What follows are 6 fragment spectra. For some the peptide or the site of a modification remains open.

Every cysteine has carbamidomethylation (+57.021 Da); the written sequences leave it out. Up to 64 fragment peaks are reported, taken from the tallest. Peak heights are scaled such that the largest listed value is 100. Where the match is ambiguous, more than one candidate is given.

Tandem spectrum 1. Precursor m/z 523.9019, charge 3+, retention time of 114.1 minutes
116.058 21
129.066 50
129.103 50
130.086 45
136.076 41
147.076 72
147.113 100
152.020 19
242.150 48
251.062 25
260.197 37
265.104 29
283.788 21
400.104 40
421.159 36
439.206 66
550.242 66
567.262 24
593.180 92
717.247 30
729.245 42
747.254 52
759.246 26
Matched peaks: none
Matches: no reliable match

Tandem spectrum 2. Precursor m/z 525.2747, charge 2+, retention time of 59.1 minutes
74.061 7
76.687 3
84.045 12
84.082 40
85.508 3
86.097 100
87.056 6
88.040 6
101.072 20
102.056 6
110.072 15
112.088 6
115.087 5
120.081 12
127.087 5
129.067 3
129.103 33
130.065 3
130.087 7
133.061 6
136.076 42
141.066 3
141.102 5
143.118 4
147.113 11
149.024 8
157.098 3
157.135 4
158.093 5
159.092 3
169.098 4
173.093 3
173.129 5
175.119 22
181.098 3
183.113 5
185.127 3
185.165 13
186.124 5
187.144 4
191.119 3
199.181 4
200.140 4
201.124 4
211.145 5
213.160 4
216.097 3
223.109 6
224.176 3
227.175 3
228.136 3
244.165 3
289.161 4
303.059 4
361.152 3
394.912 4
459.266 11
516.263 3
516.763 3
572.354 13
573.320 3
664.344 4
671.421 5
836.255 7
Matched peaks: none
Matches: no peptide assigned

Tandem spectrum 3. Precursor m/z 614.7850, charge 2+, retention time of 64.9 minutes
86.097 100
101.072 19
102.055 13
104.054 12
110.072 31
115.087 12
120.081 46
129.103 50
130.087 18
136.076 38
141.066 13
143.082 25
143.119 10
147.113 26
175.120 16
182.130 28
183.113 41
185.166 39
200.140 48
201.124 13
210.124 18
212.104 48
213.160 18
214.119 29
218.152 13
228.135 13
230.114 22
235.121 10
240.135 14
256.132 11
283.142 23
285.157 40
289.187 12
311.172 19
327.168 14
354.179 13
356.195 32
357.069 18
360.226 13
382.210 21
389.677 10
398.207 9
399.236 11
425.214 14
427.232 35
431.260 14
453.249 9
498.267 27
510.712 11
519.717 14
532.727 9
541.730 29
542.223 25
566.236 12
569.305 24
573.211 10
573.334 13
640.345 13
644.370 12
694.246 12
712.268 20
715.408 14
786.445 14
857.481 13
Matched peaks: none
Matches: not identified

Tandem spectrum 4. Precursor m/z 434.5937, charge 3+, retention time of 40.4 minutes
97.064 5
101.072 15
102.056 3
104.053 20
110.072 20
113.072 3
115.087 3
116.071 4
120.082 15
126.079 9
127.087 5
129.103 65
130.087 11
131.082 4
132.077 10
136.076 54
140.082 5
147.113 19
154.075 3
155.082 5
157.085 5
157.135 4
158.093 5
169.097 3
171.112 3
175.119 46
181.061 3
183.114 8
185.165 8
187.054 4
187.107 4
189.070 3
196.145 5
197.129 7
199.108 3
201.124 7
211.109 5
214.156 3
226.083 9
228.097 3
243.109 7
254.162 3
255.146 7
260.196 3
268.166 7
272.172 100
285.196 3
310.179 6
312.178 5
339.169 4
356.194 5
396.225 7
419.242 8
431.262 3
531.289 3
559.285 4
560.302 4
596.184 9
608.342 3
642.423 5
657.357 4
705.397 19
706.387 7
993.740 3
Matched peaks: none
Matches: no peptide assigned

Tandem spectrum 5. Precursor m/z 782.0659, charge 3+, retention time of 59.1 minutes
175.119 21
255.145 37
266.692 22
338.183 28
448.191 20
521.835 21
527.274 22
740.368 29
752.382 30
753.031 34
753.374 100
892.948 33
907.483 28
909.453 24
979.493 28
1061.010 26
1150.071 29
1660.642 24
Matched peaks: none
Matches: unknown

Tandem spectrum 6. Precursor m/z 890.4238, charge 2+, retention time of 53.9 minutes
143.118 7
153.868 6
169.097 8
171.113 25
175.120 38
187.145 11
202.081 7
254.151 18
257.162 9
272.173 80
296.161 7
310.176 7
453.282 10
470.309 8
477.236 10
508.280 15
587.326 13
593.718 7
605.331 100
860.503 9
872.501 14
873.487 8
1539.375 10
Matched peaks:
ion	m/z
y5	605.331
b2	171.113
b3-H2O	254.151
y4	508.280
y5-H2O	587.326
y2	310.176
internal PPT	296.161
a2	143.118
internal NS	202.081
Matches:
- VATLNSEEESDPPTYK 0.90

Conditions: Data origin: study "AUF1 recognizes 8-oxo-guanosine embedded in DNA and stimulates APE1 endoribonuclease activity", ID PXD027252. Material from Homo sapiens was analysed. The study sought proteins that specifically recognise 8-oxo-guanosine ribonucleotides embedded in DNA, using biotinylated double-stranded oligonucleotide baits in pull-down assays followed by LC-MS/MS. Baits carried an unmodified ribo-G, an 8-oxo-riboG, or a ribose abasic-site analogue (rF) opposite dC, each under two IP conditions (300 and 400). Digestion enzyme: trypsin. Instrument: Q Exactive, HCD.